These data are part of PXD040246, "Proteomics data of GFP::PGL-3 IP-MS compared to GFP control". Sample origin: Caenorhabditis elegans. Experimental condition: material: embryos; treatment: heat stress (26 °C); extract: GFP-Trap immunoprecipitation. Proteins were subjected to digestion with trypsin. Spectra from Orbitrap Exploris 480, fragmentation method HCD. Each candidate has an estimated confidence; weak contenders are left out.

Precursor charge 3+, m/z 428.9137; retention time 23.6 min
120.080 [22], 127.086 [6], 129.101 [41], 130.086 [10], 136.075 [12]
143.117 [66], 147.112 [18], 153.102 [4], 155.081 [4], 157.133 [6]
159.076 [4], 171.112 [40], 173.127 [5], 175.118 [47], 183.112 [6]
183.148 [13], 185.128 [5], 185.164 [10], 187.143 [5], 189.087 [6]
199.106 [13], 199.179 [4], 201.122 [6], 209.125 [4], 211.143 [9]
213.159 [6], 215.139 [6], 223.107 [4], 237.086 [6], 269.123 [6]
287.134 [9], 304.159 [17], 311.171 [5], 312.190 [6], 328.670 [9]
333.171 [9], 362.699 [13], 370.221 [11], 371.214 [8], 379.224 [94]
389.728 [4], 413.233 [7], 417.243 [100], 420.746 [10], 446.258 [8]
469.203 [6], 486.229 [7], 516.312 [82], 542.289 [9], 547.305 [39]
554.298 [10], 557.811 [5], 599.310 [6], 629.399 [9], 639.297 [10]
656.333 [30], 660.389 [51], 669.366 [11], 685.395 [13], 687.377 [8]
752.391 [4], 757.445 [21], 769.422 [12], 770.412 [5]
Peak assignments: a2 = 143.117; b2-H2O = 153.102; b2 = 171.112; y1 = 175.118; int. IV-CO = 185.164; y3++ = 209.125; int. IV = 213.159; y2-NH3 = 287.134; y2 = 304.159; b6++ = 328.670; y3 = 417.243; int. KNEN = 486.229; y4 = 516.312; b5 = 542.289; y9++ = 557.811; y5 = 629.399; b6 = 656.333; b7-NH3 = 752.391; b7 = 769.422
Possible peptides:
#1 GLKNENIVIER, secure
Formula: C55H97N17O18 | Precursor mass error: -0.4 ppm | Intensity explained: 45% | Organism: Caenorhabditis elegans | Neutral mass: 1283.719 Da